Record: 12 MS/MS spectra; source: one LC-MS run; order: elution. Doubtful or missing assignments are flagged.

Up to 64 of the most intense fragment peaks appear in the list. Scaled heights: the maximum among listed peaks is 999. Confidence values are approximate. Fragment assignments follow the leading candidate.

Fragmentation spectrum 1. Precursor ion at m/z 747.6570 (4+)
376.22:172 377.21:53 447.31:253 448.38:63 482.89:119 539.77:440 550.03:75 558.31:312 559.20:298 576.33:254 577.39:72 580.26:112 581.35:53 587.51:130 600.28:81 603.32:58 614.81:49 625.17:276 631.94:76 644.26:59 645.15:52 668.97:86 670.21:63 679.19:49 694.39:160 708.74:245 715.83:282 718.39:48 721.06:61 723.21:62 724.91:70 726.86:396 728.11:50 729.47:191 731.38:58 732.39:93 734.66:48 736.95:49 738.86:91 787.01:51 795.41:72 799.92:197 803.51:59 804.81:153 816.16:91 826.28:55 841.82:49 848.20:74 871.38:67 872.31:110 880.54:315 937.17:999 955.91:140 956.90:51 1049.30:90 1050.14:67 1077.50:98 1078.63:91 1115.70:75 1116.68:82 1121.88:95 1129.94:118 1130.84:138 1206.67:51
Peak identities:
376.22 y1 +K[TMT6plex]
447.31 y2 +A
576.33 y3 +E
803.51 y5 +GK[Acetyl]
1115.70 y8 +PQS
614.81 y9^2 +L
787.01 y12^2 +SQQ[Deamidated]
955.91 y15^2 +PLQ
694.39 y17^3 +GL
580.26 b3 +[TMT6plex]-HNV
482.89 b7^2
1077.50 b8 +L
539.77 b8^2
708.74 b11^2 +PLQ
816.16 b13^2 +SQ
880.54 b14^2 +Q[Deamidated]
937.17 b15^2 +L
1121.88 b19^2
1206.67 b20^2 +K[Acetyl]
804.81 b20^3
729.47 y4-NH3
558.31 y8^2 or y3-H2O
377.21 y1 iso1
448.38 y2 iso1
577.39 y3 iso1
581.35 b3 iso1
Possible sequences:
1. [TMT6plex]-HNVPDDGLPLQSQQ[Deamidated]LPQSGK[Acetyl]EAK[TMT6plex] (outside chance)
2. [TMT6plex]-HNVPDDGLPLQSQ[Deamidated]QLPQSGK[Acetyl]EAK[TMT6plex] (outside chance)
3. [TMT6plex]-HNVPDDGLPLQ[Deamidated]SQQLPQSGK[Acetyl]EAK[TMT6plex] (outside chance)
4. [TMT6plex]-HNVPDDGLPLQSQQLPQSGK[Acetyl]EAK[TMT6plex] at M+1 (outside chance)
Neutral mass: 2986.599 Da

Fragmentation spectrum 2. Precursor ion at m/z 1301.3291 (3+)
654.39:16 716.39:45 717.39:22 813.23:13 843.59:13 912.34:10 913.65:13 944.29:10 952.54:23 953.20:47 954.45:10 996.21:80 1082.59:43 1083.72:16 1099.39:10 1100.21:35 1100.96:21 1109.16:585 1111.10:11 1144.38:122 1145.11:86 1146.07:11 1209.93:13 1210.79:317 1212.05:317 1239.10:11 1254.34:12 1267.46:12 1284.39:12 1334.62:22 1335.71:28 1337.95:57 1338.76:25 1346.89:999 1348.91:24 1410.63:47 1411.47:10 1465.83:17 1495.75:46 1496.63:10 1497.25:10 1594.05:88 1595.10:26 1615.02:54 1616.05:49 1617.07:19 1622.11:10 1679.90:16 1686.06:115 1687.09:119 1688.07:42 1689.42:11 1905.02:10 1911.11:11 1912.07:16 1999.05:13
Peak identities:
1334.62 y12
952.54 y18^2
996.21 y19^2 +S
1109.16 y21^2 +PQ[Deamidated]
1144.38 y22^2 +A
1346.89 y26^2
1410.63 y27^2 +Q
1495.75 y28^2 +K[Acetyl]
1594.05 y30^2 +PV
716.39 b5
1082.59 b8 +PVK[Acetyl]
1210.79 b9 +Q
1615.02 b13
1686.06 b14 +A
1100.21 y21-H2O^2
717.39 b5 iso1
1083.72 b8 iso1
1616.05 b13 iso1
1687.09 b14 iso1
Possible sequences:
1. [TMT6plex]-ISQSAPVK[Acetyl]QPPPLAPQ[Deamidated]SPQGGVMGGSNSNQQQQMR (outside chance)
2. [TMT6plex]-ISQSAPVK[Acetyl]QPPPLAPQSPQGGVMGGSN[Deamidated]SNQQQQMR (outside chance)
3. [TMT6plex]-ISQSAPVK[Acetyl]QPPPLAPQSPQGGVMGGSNSN[Deamidated]QQQQMR (outside chance)
4. [TMT6plex]-ISQSAPVK[Acetyl]QPPPLAPQSPQ[Deamidated]GGVMGGSNSNQQQQMR (outside chance)
Neutral mass: 3900.965 Da

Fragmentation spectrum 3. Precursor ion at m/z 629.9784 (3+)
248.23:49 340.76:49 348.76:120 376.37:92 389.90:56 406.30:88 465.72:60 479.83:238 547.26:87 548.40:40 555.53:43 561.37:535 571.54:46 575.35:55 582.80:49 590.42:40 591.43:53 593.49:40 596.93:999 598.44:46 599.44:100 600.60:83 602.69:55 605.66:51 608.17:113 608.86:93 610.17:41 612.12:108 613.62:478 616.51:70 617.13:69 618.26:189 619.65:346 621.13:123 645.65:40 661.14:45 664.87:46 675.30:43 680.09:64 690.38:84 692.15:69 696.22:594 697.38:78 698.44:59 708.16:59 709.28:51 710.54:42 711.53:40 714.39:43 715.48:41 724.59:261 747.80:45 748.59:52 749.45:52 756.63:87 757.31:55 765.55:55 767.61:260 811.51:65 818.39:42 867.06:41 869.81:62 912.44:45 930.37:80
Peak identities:
599.44 y4
696.22 y5 +P
348.76 y5^2
767.61 y6 +A
930.37 y7 +Y
465.72 y7^2
811.51 b5
406.30 b5^2
479.83 b6^2 +F
561.37 b7^2 +Y
596.93 b8^2 +A
867.06 b12^2
697.38 y5 iso1
Possible sequences:
1. [TMT6plex]-HTLVMFYAPWC[Carbamidomethyl]PH (secure)
Mods: a TMT 6/10/11-plex tag on the N-terminus and carbamidomethylation on C11 | Calculated monoisotopic mass: 1886.9163 Da | Share of listed intensity explained: 45% | Neutral mass: 1886.913 Da | Termini: one end was not made by the enzyme

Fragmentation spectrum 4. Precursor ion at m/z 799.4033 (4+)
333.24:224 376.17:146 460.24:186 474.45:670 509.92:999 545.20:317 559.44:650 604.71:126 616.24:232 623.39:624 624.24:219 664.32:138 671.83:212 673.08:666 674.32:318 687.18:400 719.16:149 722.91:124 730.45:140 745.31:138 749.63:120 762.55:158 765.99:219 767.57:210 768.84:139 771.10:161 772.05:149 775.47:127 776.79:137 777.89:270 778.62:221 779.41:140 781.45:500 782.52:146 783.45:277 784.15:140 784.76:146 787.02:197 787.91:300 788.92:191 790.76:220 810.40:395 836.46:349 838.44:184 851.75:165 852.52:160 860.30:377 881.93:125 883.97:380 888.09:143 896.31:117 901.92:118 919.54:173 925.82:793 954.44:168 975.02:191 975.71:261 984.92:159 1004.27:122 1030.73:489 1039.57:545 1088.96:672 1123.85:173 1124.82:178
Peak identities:
333.24 y3 +GTR
545.20 y5 +PD
616.24 y6 +A
687.18 y7 +A
851.75 y15^2
925.82 y16^2 +F
975.02 y17^2 +V
1088.96 y19^2 +VQ
810.40 b5
474.45 b6^2 +H
509.92 b7^2 +A
559.44 b8^2 +V
623.39 b9^2 +Q
673.08 b10^2 +V
984.92 b15^2
836.46 b19^3
860.30 b20^3 +A
883.97 b21^3 +A
664.32 b4-H2O
Possible sequences:
1. [TMT6plex]-GFFTQHAVQVFNSYIQC[Carbamidomethyl]HLAAPDGTR at M+1 (secure)
Mods: a TMT 6/10/11-plex tag on the N-terminus and carbamidomethylation on C17 | Calculated monoisotopic mass: 3192.5766 Da | Share of listed intensity explained: 49% | Neutral mass: 3193.584 Da (M+1 peak)

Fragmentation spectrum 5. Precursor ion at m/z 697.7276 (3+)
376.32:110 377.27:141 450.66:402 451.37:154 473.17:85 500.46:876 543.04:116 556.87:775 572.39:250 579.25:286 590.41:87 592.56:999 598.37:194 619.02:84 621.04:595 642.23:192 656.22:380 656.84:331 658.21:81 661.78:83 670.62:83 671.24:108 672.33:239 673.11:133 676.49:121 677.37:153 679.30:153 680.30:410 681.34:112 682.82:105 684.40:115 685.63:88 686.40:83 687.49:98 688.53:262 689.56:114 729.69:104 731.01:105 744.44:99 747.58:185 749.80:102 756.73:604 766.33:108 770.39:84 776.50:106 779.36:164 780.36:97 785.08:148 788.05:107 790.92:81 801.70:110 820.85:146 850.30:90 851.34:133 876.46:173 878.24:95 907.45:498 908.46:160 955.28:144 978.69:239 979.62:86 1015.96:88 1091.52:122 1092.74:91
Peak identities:
579.25 y5
680.30 y6 +T
779.36 y7 +V
850.30 y8 +A
907.45 y9 +G
1091.52 y11 +IA
377.27 b5^2
450.66 b6^2 +F
500.46 b7^2 +V
556.87 b8^2 +I
592.56 b9^2 +A
621.04 b10^2 +G
656.22 b11^2 +A
756.73 b13^2 +VT
785.08 b14^2 +G
681.34 y6 iso1
780.36 y7 iso1
908.46 y9 iso1
Possible sequences:
1. [TMT6plex]-DALSHFVIAGAVTGSLFR at M+1 (secure)
Mods: a TMT 6/10/11-plex tag on the N-terminus | Calculated monoisotopic mass: 2089.1523 Da | Share of listed intensity explained: 53% | Neutral mass: 2090.161 Da (M+1 peak)

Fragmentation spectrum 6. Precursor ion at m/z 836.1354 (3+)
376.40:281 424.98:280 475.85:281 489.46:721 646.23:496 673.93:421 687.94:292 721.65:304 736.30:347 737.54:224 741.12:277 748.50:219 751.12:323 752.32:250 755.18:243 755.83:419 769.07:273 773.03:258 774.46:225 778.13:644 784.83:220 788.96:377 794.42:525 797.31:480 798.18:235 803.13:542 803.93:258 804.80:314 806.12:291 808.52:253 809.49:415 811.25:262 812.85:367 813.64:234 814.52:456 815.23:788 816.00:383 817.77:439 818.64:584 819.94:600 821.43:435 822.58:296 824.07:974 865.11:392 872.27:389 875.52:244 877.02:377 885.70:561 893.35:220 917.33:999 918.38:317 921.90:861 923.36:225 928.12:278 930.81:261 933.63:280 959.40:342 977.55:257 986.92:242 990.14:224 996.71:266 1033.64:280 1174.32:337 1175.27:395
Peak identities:
736.30 y6
996.71 y8 +FI
687.94 y11^2 +SQY
424.98 b3^2 +[TMT6plex]-K[TMT6plex]FN
977.55 b4 +E
489.46 b4^2
673.93 b8^2
885.70 b11^2 +YFI
Possible sequences:
1. [TMT6plex]-K[TMT6plex]FNEPGSQYFIFLLSTR at M+1 (probable)
Mods: a TMT 6/10/11-plex tag on the N-terminus and a TMT 6/10/11-plex tag on K1 | Calculated monoisotopic mass: 2504.3833 Da | Share of listed intensity explained: 13% | Neutral mass: 2505.384 Da (M+1 peak)

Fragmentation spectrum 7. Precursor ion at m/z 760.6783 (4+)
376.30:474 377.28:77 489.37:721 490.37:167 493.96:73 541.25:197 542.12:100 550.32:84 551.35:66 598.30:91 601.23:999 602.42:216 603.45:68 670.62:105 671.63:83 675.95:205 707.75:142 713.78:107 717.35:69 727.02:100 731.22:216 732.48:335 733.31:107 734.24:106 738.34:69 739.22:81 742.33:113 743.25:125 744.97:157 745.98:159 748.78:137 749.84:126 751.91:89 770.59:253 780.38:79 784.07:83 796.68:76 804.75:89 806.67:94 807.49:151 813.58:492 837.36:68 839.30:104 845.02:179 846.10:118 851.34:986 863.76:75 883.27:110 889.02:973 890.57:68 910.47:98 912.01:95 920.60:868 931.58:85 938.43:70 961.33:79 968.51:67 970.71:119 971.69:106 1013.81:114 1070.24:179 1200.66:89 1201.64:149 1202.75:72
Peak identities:
376.30 y1 +K[TMT6plex]
489.37 y2 +I
602.42 y3 +I
970.71 y15^2
1200.66 b9
806.67 b13^2
968.51 b7-H2O
675.95 b11-H2O^2
377.28 y1 iso1
490.37 y2 iso1
603.45 y3 iso1
Possible sequences:
1. [TMT6plex]-C[Carbamidomethyl]IPALDSLTPANEDQK[Acetyl]IGIEIIK[TMT6plex] at M+1 (probable)
Mods: a TMT 6/10/11-plex tag on the N-terminus, carbamidomethylation on C1, acetylation on K16 and a TMT 6/10/11-plex tag on K23 | Calculated monoisotopic mass: 3037.6775 Da | Share of listed intensity explained: 19% | Neutral mass: 3038.684 Da (M+1 peak)

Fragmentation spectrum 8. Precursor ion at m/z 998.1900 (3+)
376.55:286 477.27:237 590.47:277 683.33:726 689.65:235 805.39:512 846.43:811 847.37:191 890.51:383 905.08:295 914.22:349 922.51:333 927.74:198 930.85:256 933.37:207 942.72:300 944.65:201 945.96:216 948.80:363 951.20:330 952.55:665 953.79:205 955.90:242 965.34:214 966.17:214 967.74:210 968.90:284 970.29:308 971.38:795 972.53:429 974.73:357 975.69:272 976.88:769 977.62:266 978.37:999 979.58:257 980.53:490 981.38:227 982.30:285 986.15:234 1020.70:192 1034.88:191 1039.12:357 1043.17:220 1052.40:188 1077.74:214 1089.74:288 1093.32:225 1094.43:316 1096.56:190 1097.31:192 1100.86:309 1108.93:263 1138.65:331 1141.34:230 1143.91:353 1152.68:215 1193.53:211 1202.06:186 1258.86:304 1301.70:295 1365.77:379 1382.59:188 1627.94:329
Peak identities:
477.27 y2 +TK[TMT6plex]
590.47 y3 +L
890.51 y6 +NSV
1138.65 y8 +FT
1301.70 y9 +Y
1627.94 y12 +PND
1094.43 y16^2
805.39 b5
1089.74 b7 +FH
1365.77 b9 +FE
683.33 b9^2
846.43 b12^2 +PND
1052.40 b15^2 +YFT
1108.93 b16^2 +N
1152.68 b17^2 +S
1202.06 b18^2 +V
1258.86 b19^2 +L
1043.17 b15-H2O^2
952.55 b6 or y14^2
1193.53 b18-NH3^2 or b18-H2O^2
Possible sequences:
1. [TMT6plex]-SFVLEFHFEPNDYFTNSVLTK[TMT6plex] (secure)
Mods: a TMT 6/10/11-plex tag on the N-terminus and a TMT 6/10/11-plex tag on K21 | Calculated monoisotopic mass: 2991.5424 Da | Share of listed intensity explained: 35% | Neutral mass: 2991.548 Da | Termini: one end was not made by the enzyme

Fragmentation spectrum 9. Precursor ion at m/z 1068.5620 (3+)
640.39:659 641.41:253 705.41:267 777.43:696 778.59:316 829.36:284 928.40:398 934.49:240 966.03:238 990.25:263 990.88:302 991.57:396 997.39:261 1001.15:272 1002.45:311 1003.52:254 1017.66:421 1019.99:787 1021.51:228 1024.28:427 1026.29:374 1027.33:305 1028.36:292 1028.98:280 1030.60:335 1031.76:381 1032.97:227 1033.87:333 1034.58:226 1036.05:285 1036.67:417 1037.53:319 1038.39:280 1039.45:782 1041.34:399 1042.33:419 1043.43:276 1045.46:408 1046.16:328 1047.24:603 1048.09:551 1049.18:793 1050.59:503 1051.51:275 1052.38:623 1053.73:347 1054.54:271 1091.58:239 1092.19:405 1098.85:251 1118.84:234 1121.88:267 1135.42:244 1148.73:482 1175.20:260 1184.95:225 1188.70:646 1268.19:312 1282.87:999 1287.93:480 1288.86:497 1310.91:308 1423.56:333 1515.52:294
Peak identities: none made
Possible sequences: not identified
Neutral mass: 3202.664 Da

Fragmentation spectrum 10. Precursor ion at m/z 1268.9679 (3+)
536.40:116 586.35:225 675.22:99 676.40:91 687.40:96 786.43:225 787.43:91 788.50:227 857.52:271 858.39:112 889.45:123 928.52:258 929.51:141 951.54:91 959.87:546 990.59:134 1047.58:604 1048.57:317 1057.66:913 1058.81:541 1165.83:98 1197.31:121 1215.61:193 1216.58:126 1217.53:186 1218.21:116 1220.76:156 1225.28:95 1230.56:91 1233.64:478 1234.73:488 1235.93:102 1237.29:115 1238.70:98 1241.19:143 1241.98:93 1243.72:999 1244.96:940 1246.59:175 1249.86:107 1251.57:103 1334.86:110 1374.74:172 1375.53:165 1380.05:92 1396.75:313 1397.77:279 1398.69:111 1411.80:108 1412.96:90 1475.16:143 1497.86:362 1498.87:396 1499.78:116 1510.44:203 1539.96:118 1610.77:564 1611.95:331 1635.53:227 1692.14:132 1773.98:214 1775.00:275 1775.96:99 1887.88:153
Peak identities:
536.40 y4
788.50 y6 +HD
889.45 y7 +T
990.59 y8 +T
1047.58 y9 +G
1233.64 y10 +W
1396.75 y11 +Y
1497.86 y12 +T
1610.77 y13 +L
1773.98 y14 +Y
1374.74 y22^2
1475.16 y24^2 +AE
1510.44 y25^2 +A
586.35 b3 +[TMT6plex]-QID
687.40 b4 +T
786.43 b5 +V
857.52 b6 +A
928.52 b7 +A
1057.66 b8 +E
1243.72 b9 +W
1411.80 b11 +PA
1539.96 b12 +Q
1380.05 b21^2
1635.53 b26^2
1692.14 b27^2 +L
1215.61 y10-H2O
959.87 y23^3 or b15^2
787.43 b5 iso1
858.39 b6 iso1
929.51 b7 iso1
1048.57 y9 iso1
1058.81 b8 iso1
1216.58 y10-H2O iso1
1397.77 y11 iso1
1412.96 b11 iso1
1498.87 y12 iso1
1611.95 y13 iso1
1775.00 y14 iso1
Possible sequences:
1. [TMT6plex]-QIDTVAAEWPAQTN[Deamidated]YLYLTYWGTTHDLTFR (uncertain)
2. [TMT6plex]-QIDTVAAEWPAQ[Deamidated]TNYLYLTYWGTTHDLTFR (outside chance)
3. [TMT6plex]-QIDTVAAEWPAQTNYLYLTYWGTTHDLTFR at M+1 (outside chance)
Neutral mass: 3803.882 Da

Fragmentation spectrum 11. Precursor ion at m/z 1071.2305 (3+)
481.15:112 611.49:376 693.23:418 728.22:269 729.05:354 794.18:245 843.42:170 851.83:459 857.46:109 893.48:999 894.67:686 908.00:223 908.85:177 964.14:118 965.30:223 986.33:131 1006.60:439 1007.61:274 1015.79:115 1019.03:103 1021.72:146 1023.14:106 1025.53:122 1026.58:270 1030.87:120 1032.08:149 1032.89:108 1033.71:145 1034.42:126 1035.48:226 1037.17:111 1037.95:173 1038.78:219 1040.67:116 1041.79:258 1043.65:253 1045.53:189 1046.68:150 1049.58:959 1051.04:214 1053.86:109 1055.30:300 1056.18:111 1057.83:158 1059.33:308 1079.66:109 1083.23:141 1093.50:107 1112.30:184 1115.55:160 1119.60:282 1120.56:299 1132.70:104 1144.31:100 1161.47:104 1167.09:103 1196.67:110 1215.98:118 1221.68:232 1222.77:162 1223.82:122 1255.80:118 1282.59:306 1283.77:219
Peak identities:
893.48 y8
1006.60 y9 +L
1119.60 y10 +I
1282.59 y11 +Y
857.46 b6
1221.68 b9 +SNY
611.49 b9^2
851.83 b13^2
908.00 b14^2 +L
1037.17 b16-H2O^2
894.67 y8 iso1
1007.61 y9 iso1
1222.77 b9 iso1
Possible sequences:
1. [TMT6plex]-GPLM[Oxidation]VNSNYYAMDLLYILPTHIQAAR at M+2 (probable)
Mods: a TMT 6/10/11-plex tag on the N-terminus and oxidation on M4 | Calculated monoisotopic mass: 3208.6616 Da | Share of listed intensity explained: 33% | Neutral mass: 3210.670 Da (M+2 peak)

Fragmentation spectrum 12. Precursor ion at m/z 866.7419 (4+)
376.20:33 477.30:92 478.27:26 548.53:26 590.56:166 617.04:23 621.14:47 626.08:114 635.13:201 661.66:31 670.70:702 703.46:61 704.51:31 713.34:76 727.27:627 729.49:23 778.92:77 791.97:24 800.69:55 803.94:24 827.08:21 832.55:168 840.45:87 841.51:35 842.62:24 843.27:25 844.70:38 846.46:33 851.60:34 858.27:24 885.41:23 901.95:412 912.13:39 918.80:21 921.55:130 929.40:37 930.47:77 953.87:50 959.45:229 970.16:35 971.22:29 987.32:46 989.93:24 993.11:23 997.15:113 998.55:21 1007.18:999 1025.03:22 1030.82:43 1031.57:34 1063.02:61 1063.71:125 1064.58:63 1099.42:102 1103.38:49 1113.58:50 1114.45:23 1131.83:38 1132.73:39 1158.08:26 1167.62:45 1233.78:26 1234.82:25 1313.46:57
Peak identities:
376.20 y1 +K[TMT6plex]
477.30 y2 +T
590.56 y3 +I
703.46 y4 +L
840.45 y5 +H
1132.73 y7 +YE
1233.78 y8 +T
901.95 y13^2
729.49 b4
929.40 b6 +AE
635.13 b9^2 +TTH
670.70 b10^2 +A
727.27 b11^2 +L
1113.58 b8-H2O
626.08 b9-H2O^2
478.27 y2 iso1
704.51 y4 iso1
841.51 y5 iso1
1114.45 b8-H2O iso1
Possible sequences:
1. [TMT6plex]-VTWLAETTHALPIPVIC[Carbamidomethyl]VTYEHLITK[TMT6plex] (secure)
Mods: a TMT 6/10/11-plex tag on the N-terminus, carbamidomethylation on C17 and a TMT 6/10/11-plex tag on K26 | Calculated monoisotopic mass: 3462.9355 Da | Share of listed intensity explained: 46% | Neutral mass: 3462.938 Da

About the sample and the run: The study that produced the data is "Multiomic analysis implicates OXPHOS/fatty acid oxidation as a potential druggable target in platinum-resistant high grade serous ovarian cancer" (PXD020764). The sample is from Homo sapiens. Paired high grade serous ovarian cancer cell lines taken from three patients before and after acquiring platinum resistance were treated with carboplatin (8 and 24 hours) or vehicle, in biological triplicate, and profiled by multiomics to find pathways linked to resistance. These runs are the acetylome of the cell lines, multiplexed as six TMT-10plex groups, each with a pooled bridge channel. Cell lysates digested, acetyl-lysine peptides enriched with an antibody, TMT-10plex labelled with a pooled bridge channel, analysed by LC-MS/MS on an Orbitrap Fusion. Sample details: material: cells; health: high grade serous ovarian cancer; extract: acetyl-lysine peptide enrichment (acetylome); multiplexed conditions: cell line pairs (platinum-sensitive and resistant), carboplatin 8 h, 24 h or vehicle, plus bridge channel. The enzyme used for digestion was trypsin. Instrument used: Orbitrap Fusion. Fragmentation used: CID. MS2 resolution: low (0.5 m/z tolerance).